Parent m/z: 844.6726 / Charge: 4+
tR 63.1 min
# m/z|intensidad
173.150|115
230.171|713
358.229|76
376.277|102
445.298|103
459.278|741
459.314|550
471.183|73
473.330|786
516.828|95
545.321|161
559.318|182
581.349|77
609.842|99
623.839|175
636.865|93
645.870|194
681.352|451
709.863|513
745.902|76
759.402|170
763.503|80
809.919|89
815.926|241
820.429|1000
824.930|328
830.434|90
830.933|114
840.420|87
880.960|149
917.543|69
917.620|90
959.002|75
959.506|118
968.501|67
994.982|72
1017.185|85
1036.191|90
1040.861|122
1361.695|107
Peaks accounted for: y1 at 376.28 | y2 at 473.33 | y4 at 917.62 | y4^2 at 459.31 | y5^2 at 516.83 | y6^2 at 581.35 | y7^2 at 645.87 | b1 at 358.23 | b4 at 917.54 | b4^2 at 459.28 | b6^2 at 559.32 | b7^2 at 623.84 | b8 at 1361.70 | b8^2 at 681.35 | b9^2 at 709.86 | b10^2 at 759.40 | b11^2 at 809.92 | y7-18^2 at 636.87 | y11-98^2 at 830.43 | y12-98^2 at 880.96 | y14-98^2 at 959.00 | precursor-17^4 at 840.42 | internal K(tmt)S at 445.30 | intact tag at 230.17 | y11-98^2+i at 830.93 | y14-98^2+i at 959.51
Best match: (tmt)-QK(tmt)SDAEEDGVTGS(ph)QDEEDSK(tmt)PK(tmt) (0.95)
Modifications: a TMT 6/10/11-plex tag on the N-terminus, a TMT 6/10/11-plex tag on K2, phosphorylation on S13, a TMT 6/10/11-plex tag on K20 and a TMT 6/10/11-plex tag on K22 | Molecular formula: C126[13C]16H232N31[15N]4O56P | Monoisotopic mass: 3374.6538 Da | Precursor error: +2.2 ppm | Share of listed intensity explained: 70% | Bond coverage: 14 of 21 | Source protein: Calnexin (Canx, P35564) | Organism: Mus musculus | Precursor neutral mass: 3374.661 Da | Order not fixed by the main ion series: K2-D4, A5-E6, G12-D15, S19-K20

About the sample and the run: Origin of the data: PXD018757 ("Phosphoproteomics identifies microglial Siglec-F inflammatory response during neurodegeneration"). Sampled organism(s): Mus musculus. The protease here was trypsin. The peptide ions were fragmented by HCD.